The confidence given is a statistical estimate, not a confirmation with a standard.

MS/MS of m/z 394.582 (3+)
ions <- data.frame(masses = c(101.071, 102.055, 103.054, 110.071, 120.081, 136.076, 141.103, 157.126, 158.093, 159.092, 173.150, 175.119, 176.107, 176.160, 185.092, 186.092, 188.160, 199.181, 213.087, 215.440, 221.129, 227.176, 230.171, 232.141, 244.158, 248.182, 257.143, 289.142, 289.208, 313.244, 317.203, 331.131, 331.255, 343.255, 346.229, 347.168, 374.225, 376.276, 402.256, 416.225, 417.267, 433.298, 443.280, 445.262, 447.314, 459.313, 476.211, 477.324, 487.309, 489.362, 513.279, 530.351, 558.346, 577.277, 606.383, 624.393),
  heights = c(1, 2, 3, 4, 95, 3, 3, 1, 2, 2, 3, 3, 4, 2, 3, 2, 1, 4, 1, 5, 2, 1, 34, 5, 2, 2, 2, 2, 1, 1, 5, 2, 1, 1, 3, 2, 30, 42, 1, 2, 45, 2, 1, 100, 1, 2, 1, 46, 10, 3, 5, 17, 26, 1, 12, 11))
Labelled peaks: 376.276 y1 | 477.324 y2 | 624.393 y3 | 317.203 b1 | 374.225 b2 | 445.262 b3 | 558.346 b4 | 459.313 y2-H2O | 606.383 y3-H2O | 289.208 a1 | 346.229 a2 | 417.267 a3 | 530.351 a4 | 120.081 immonium F | 230.171 intact tag
Assignment: (+229.16)-SGAIFTK(+229.16), confident, 98%
Formula: C49[13C]8H94N10[15N]2O14
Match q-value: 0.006
Protein: DNA mismatch repair protein Msh6 (MSH6, P52701)
Protein's organism: Homo sapiens

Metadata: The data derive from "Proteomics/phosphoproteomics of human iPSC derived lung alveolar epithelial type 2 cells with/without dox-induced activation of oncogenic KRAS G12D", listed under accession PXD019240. Organism: Homo sapiens. Sample conditions: strain: iPSC line with NKX2-1 GFP and SFTPC tdTomato reporters; material: iPSC-derived alveolar epithelial type 2 cells; genotype: doxycycline-inducible KRAS G12D in AAVS1; extract: whole proteome; tmt mix: doxycycline vs vehicle. For digestion, trypsin was used. For these measurements the instrument was Q Exactive HF-X. The software merged each recognised isotope cluster into one peak at charge 1.